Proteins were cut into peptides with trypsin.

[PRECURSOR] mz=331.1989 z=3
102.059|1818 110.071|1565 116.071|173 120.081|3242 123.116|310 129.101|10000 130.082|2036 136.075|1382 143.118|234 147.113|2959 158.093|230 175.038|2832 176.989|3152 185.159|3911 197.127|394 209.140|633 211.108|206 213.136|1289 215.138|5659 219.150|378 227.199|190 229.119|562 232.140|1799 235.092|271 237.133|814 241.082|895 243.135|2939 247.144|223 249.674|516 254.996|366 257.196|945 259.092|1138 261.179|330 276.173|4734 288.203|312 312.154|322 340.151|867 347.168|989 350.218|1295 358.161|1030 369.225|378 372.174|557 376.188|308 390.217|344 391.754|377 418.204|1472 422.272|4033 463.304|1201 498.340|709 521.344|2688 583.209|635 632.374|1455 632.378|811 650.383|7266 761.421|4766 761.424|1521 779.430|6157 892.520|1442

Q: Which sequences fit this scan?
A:
- VLEEVFKK (confidence 0.99)

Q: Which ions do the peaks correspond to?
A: 120.081 [Imm-F], 129.101 [y1-H2O+], 147.113 [y1+], 257.196 [y2-H2O+], 261.179 [y4++], 340.151 [internal EEV-H2O], 358.161 [internal EEV], 372.174 [internal LEE], 376.188 [internal EVF], 390.217 [y6++], 422.272 [y3+], 521.344 [y4+], 632.378 [y5-H2O+], 650.383 [y5+], 761.421 [y6-H2O+], 779.430 [y6+], 892.520 [y7+]